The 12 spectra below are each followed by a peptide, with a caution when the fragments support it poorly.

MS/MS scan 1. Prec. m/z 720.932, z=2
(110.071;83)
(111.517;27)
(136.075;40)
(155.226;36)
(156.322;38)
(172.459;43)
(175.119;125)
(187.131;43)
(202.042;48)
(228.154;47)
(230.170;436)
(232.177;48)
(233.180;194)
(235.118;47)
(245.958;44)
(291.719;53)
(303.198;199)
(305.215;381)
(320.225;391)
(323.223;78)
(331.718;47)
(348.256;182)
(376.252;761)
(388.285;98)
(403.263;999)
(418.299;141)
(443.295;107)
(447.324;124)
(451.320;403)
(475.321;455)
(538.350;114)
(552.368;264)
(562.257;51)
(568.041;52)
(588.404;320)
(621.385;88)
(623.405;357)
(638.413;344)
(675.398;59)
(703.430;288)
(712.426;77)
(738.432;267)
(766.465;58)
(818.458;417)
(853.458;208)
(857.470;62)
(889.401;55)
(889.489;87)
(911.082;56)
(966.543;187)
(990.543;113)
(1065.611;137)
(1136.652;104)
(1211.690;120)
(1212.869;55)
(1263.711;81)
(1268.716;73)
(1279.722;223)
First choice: (tmtpro)-AVIDDATK(tmtpro), 0.99
Explained intensity: 49%
From protein: Dihydrolipoyllysine-residue succinyltransferase component of 2-oxoglutarate dehydrogenase complex, mitochondrial (Dlst, Q9D2G2)
Residues the ladder does not order: none
Fragment assignments: y1 451.320, y2 552.368, y3 623.405, y4 738.432, y5 853.458, y6 966.543, y7 1065.611, b1 376.252, b2 475.321, b3 588.404, b4 703.430, b5 818.458, b6 889.489, b7 990.543, a1 348.256, a2 447.324, intact tag 305.215

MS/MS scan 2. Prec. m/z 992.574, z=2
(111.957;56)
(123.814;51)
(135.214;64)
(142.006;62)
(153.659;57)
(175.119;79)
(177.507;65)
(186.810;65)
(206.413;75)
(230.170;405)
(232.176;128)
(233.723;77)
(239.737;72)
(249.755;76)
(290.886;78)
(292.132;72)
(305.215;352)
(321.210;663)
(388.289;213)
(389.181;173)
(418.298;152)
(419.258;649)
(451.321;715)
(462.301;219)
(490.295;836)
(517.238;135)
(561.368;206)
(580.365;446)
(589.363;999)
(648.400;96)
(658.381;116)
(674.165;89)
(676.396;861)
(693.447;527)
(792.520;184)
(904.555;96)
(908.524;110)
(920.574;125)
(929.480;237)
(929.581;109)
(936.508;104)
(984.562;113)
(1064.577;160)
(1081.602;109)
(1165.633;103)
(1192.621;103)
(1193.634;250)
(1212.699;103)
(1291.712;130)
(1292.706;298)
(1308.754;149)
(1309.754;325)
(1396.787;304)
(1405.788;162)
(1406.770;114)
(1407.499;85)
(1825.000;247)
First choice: (tmtpro)-NAVSPYQQVIEK(tmtpro), 0.99
Explained intensity: 57%
From protein: Eukaryotic translation initiation factor 3 subunit E (Eif3e, P60229)
Residues the ladder does not order: P5-Y6
Fragment assignments: y1 451.321, y2 580.365, y3 693.447, y4 792.520, y5 920.574, y8 1308.754, b1 419.258, b2 490.295, b3 589.363, b4 676.396, b6 936.508, b7 1064.577, b8 1192.621, b4-H2O 658.381, a2 462.301, a3 561.368, a4 648.400, internal-YQ 292.132, internal-PYQ 389.181, internal-PYQQ 517.238, intact tag 305.215

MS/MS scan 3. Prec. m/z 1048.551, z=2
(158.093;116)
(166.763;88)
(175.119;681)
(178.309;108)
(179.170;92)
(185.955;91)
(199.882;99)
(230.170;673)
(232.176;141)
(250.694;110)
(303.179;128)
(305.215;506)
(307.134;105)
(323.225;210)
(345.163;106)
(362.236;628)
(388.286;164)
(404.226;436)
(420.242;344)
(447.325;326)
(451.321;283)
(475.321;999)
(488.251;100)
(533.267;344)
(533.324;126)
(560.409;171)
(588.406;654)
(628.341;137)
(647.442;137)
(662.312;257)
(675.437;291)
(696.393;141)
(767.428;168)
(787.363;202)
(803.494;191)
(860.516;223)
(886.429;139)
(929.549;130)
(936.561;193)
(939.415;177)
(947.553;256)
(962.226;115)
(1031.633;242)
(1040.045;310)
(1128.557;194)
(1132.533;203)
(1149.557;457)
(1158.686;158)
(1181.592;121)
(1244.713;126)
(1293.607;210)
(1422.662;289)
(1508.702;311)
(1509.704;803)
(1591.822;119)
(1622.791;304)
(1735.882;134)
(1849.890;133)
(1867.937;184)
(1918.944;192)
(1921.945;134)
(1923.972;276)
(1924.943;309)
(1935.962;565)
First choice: (tmtpro)-GLLSQGSPLSW(kyn)EETQR, 0.90
Explained intensity: 50%
Residues the ladder does not order: P8-L9
Fragment assignments: y1 175.119, y2 303.179, y3 404.226, y4 533.267, y5 662.312, y7 939.415, y9 1149.557, y11 1293.607, y13 1508.702, b1 362.236, b2 475.321, b3 588.406, b4 675.437, b5 803.494, b6 860.516, b7 947.553, b10 1244.713, y1-NH3 158.093, y9-NH3 1132.533, a2 447.325, a3 560.409, a4 647.442, precursor-NH3^2 1040.045, internal-PLSW(kyn) 488.251, intact tag 305.215

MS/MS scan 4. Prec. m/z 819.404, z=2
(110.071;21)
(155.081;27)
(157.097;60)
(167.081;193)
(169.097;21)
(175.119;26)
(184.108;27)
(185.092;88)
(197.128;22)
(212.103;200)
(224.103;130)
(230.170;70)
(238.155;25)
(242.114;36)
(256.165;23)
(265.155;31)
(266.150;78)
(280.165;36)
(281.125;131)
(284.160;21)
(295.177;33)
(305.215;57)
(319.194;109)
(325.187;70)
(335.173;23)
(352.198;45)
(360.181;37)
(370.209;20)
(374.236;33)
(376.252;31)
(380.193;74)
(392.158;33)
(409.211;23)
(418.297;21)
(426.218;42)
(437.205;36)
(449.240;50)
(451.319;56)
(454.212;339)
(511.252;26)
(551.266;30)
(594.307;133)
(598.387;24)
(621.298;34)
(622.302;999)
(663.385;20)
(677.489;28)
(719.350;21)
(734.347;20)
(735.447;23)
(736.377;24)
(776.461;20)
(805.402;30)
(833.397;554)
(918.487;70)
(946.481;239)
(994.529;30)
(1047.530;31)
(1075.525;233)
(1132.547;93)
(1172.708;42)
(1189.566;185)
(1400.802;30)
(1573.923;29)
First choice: [+304.2071]-C[+45.9877]PAPNLEGGPSVF, 0.90
Fragment assignments: y2 265.155, y4 449.240, y8 805.402, b1 454.212, b2 551.266, b3 622.302, b4 719.350, b5 833.397, b6 946.481, b7 1075.525, b8 1132.547, b9 1189.566, a1 426.218, a3 594.307, a6 918.487, a7 1047.530, internal-GP 155.081, internal-PS-CO 157.097, internal-PS-H2O 167.081, internal-PA 169.097, internal-PN-CO 184.108, internal-PS 185.092, internal-PN 212.103, internal-GPS-H2O 224.103, internal-GPS 242.114, internal-PAP 266.150, internal-PSV 284.160, internal-PNL 325.187, internal-PAPN 380.193, internal-PNLEG 511.252, intact tag 305.215

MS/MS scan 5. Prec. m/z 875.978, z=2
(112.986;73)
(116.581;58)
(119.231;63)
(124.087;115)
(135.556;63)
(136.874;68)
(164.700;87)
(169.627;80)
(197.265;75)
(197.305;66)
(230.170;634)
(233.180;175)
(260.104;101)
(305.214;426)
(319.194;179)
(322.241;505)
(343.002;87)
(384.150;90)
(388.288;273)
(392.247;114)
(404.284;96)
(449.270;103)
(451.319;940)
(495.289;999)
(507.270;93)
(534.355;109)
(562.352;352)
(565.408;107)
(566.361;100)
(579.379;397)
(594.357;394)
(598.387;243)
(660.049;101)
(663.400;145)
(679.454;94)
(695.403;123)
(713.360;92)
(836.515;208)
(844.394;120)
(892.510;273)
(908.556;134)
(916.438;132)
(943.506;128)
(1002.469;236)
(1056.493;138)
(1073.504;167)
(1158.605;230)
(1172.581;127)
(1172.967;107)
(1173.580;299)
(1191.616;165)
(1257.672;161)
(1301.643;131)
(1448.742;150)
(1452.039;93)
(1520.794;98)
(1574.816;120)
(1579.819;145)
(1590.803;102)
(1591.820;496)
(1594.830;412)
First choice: [+304.2071]-W[+3.9949]VTC[+45.9877]ASAVQK[+304.2071], 0.40; else something unlisted, 0.60
Fragment assignments: y1 451.319, y2 579.379, y5 836.515, b1 495.289, b2 594.357, b3 695.403, b4 844.394, b6 1002.469, b7 1073.504, b8 1172.581, y2-NH3 562.352, a2 566.361, intact tag 305.214

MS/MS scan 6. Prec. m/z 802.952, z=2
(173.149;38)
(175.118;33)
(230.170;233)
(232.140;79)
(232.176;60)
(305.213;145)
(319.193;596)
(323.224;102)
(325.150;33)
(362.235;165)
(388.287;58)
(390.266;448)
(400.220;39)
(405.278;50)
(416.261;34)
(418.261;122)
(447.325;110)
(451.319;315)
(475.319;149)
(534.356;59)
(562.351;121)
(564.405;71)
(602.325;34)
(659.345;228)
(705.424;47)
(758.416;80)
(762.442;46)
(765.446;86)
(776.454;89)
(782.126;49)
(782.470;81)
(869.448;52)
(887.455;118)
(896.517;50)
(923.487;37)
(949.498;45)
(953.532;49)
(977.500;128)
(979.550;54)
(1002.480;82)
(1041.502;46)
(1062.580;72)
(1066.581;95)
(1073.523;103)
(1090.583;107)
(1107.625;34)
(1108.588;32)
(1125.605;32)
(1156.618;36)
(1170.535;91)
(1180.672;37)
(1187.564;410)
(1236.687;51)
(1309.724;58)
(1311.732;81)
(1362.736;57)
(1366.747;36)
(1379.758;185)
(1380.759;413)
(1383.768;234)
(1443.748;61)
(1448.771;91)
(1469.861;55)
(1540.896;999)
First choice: (tmtpro)-GLSM(ox)NW(diox)LK(tmtpro), 0.90
Explained intensity: 23%
From protein: Mitochondrial coenzyme A transporter SLC25A42 (Slc25a42, Q8R0Y8)
Residues the ladder does not order: none
Fragment assignments: y1 451.319, y2 564.405, y3 782.470, y4 896.517, b1 362.235, b2 475.319, b3 562.351, b6 1041.502, y3-NH3 765.446, y5-CH4SO 979.550, y6-CH4SO 1066.581, b6-CH4SO 977.500, b7-CH4SO 1090.583, a2 447.325, a3 534.356, intact tag 305.213

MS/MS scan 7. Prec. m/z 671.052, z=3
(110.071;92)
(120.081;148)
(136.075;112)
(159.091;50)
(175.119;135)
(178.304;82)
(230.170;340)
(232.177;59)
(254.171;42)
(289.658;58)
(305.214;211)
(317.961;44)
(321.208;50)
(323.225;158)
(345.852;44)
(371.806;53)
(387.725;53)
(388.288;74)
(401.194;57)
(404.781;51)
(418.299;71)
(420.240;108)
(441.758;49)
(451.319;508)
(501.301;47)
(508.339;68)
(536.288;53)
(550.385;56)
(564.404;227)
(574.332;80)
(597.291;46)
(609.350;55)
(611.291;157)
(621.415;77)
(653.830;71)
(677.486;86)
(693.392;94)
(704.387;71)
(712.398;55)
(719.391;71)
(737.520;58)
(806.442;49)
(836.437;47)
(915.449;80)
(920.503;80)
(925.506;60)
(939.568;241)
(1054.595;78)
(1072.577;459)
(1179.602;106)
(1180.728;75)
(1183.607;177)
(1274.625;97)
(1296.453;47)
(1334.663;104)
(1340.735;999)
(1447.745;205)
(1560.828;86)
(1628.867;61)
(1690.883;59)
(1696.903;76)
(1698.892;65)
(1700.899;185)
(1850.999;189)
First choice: [+304.2071]-K[+304.2071]AC[+45.9877]N[+0.9840]C[+45.9877]LLLK[+304.2071], 0.90
Fragment assignments: y1 451.319, y2 564.404, y3 677.486, y5 939.568, y6 1054.595, y8 1274.625, b1 737.520, b2^2 404.781, b4 1072.577, b5^2 611.291, b6 1334.663, b7 1447.745, b8 1560.828, intact tag 305.214

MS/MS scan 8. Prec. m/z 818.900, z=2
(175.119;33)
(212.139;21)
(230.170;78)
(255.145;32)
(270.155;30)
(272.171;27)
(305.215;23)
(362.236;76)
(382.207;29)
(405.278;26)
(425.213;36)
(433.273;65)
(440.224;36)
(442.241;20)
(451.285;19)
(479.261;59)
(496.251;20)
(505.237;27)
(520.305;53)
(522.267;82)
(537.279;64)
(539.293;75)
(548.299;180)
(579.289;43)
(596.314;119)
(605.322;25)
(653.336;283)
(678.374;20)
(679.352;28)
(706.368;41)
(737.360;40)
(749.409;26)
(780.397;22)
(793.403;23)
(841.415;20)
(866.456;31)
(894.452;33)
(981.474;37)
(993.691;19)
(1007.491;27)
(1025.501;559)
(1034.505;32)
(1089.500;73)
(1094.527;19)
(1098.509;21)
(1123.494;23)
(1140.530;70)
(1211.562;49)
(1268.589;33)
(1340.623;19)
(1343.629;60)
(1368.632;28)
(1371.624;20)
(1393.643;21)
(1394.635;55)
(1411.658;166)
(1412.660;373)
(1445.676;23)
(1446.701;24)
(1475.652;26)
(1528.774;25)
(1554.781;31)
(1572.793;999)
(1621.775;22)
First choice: (tmtpro)-GADGTSTM(ox)GPP(ox)GPR, 0.75; else something unlisted, 0.25
Fragment assignments: y1 175.119, y2 272.171, y4 442.241, y5 539.293, y6 596.314, y11 1089.500, b1 362.236, b2 433.273, b3 548.299, b4 605.322, b5 706.368, b6 793.403, b7 894.452, b9 1098.509, y2-NH3 255.145, y4-NH3 425.213, y5-NH3 522.267, y6-NH3 579.289, y7-CH4SO 679.352, y8-CH4SO 780.397, y11-CH4SO 1025.501, y12-CH4SO 1140.530, y13-CH4SO 1211.562, b9-CH4SO 1034.505, a2 405.278, a3 520.305, a5 678.374, a7 866.456, intact tag 305.215

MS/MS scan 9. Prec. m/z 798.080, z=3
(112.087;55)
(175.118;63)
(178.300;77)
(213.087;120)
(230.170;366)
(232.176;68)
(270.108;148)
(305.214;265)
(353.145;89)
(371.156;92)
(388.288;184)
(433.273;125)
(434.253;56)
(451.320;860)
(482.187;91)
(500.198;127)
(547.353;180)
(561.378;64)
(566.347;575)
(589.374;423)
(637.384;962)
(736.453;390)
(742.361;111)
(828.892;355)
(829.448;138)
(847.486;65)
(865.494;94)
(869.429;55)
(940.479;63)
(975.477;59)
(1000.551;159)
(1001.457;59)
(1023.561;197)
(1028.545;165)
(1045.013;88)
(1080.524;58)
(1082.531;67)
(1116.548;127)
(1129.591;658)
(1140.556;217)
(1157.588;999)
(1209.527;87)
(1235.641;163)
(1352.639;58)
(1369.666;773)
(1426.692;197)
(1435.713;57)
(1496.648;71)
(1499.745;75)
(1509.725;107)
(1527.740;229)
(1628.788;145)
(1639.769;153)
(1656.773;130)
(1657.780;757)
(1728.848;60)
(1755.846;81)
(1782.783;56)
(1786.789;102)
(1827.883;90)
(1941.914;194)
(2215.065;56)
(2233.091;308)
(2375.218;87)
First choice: (tmtpro)-QRE(-h2o)EQAEPDGTEVADK(tmtpro), 0.45; else (tmtpro)-QREE(-h2o)QAEPDGTEVADK(tmtpro), 0.45
Too few site-determining ions to place the modification firmly.
Fragment assignments for the leading candidate: y1 451.320, y2 566.347, y3 637.384, y4 736.453, y5 865.494, y7 1023.561, y9 1235.641, y11 1435.713, b1 433.273, b2 589.374, b4 829.448, b6 1028.545, b7 1157.588, b9 1369.666, b10 1426.692, b11 1527.740, b12 1656.773, b12^2 828.892, b13 1755.846, b15 1941.914, y5-H2O 847.486, b5-NH3 940.479, b7-NH3 1140.556, b9-NH3 1352.639, b11-H2O 1509.725, b13-H2O^2 869.429, a2 561.378, a6 1000.551, a7 1129.591, a11 1499.745, a12 1628.788, internal-PD 213.087, internal-PDG 270.108, internal-PDGT 371.156, internal-PDGTE 500.198, Imm-R-NH3 112.087, intact tag 305.214

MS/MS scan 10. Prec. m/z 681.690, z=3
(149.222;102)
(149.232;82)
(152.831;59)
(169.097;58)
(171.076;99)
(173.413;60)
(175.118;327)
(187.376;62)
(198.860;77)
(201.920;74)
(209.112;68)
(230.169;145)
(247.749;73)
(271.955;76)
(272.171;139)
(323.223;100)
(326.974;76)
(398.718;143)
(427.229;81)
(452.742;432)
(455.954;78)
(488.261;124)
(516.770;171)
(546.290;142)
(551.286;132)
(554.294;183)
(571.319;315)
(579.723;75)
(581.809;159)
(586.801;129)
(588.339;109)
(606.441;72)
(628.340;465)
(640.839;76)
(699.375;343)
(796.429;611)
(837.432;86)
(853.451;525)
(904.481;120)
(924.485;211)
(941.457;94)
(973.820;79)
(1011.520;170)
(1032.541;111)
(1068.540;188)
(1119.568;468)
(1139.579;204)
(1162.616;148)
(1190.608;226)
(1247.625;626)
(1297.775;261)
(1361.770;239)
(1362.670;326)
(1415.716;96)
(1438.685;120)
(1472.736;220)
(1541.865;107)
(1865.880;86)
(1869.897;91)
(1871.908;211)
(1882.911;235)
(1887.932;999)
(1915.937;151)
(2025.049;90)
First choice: (tmtpro)-RGSP(ox)GEAGSAGPAGP(ox)P(ox)GLR, 0.70; else something unlisted, 0.30
Fragment assignments: y1 175.118, y5 571.319, y6 628.340, y7 699.375, y8 796.429, y8^2 398.718, y9 853.451, y9^2 427.229, y10 924.485, y11 1011.520, y12 1068.540, y13 1139.579, y16 1438.685, b6 904.481, b6^2 452.742, b7^2 488.261, b8 1032.541, b8^2 516.770, b9 1119.568, b10 1190.608, b11 1247.625, b13 1415.716, b14 1472.736, y5-NH3 554.294, b3-NH3 588.339, b9-H2O^2 551.286, b10-H2O^2 586.801, a10 1162.616, internal-PA 169.097, internal-P(ox)G 171.076

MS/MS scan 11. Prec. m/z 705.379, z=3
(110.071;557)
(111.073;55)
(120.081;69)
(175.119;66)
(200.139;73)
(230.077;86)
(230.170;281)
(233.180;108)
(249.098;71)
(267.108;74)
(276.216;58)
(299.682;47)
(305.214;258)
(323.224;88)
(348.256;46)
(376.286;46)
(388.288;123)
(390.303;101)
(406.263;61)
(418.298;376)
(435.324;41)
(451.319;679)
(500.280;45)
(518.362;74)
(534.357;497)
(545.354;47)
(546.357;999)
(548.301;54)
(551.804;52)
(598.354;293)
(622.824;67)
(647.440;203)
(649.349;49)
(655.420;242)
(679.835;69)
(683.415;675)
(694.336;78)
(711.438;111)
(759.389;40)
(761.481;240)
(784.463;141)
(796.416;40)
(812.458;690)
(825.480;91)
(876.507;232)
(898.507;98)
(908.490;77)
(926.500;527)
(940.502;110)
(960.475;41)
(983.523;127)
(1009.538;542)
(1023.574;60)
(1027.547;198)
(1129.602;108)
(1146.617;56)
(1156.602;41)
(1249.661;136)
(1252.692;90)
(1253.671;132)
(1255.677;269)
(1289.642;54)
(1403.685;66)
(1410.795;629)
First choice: (tmtpro)-LQHENTFN(deam)NIM(ox)K(tmtpro), 0.98
Explained intensity: 73%
From protein: Acetyl-coenzyme A thioesterase (Acot12, Q9DBK0)
Residues the ladder does not order: none
Fragment assignments: y1 451.319, y2 598.354, y2^2 299.682, y3 711.438, y4 825.480, y5 940.502, b1 418.298, b2 546.357, b3 683.415, b4 812.458, b5 926.500, b6 1027.547, b8 1289.642, b9 1403.685, y2-CH4SO 534.357, y3-CH4SO 647.440, y4-CH4SO 761.481, y5-CH4SO 876.507, y6-CH4SO 1023.574, b5-H2O 908.490, b6-H2O 1009.538, b7-H2O 1156.602, a1 390.303, a2 518.362, a3 655.420, a4 784.463, a5 898.507, internal-N(deam)N 230.077, internal-HE-H2O 249.098, internal-HE 267.108, Imm-H 110.071, Imm-F 120.081, intact tag 305.214, Imm-H 13C 111.073

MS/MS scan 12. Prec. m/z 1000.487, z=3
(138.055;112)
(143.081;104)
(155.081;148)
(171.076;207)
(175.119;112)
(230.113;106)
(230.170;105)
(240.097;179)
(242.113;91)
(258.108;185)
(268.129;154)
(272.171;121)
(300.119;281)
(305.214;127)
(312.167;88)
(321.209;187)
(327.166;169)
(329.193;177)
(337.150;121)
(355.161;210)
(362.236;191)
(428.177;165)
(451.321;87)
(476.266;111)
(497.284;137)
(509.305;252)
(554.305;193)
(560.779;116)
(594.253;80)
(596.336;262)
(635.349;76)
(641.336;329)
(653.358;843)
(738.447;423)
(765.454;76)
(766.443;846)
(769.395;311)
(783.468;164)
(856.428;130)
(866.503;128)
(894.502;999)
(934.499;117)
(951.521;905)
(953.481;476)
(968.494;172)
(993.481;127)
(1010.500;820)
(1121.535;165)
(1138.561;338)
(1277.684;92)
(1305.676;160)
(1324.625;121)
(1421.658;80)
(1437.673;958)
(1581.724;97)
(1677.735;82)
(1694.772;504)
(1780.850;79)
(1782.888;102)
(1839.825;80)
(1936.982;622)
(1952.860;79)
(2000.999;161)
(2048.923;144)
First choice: (tmtpro)-GFSGLQGPP(ox)GSP(ox)GSP(ox)GEQGPSGASGPAGPR, 0.70; else (tmtpro)-GFSGLQGP(ox)PGSP(ox)GSP(ox)GEQGPSGASGPAGPR, 0.05; else something unlisted, 0.25
Too few site-determining ions to place the modification firmly.
Fragment assignments for the leading candidate: y1 175.119, y2 272.171, y3 329.193, y5 497.284, y6 554.305, y7 641.336, y9 769.395, y10 856.428, y11 953.481, y12 1010.500, y13 1138.561, y15 1324.625, y16 1437.673, y18 1581.724, y19 1694.772, y23 2048.923, b1 362.236, b2 509.305, b3 596.336, b4 653.358, b5 766.443, b6 894.502, b7 951.521, b11 1305.676, y3-NH3 312.167, y12-NH3 993.481, y13-NH3 1121.535, y13-H2O^2 560.779, y19-NH3 1677.735, b4-H2O 635.349, b7-NH3 934.499, a5 738.447, a6 866.503, a11 1277.684, internal-P(ox)G-CO 143.081, internal-GP 155.081, internal-P(ox)G 171.076, internal-EQ-CO 230.113, internal-EQ-H2O 240.097, internal-GPS 242.113, internal-EQ 258.108, internal-GPP(ox) 268.129, internal-P(ox)GE 300.119, internal-PP(ox)GS 355.161, internal-P(ox)GEQ 428.177, intact tag 305.214

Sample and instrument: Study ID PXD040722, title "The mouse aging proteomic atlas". The sample derives from Mus musculus. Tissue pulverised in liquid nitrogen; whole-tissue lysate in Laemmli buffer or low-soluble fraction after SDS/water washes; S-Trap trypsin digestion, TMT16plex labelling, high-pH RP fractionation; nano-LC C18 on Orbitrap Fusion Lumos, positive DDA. Proteolysis was carried out with trypsin. For these measurements the instrument was Orbitrap Fusion Lumos.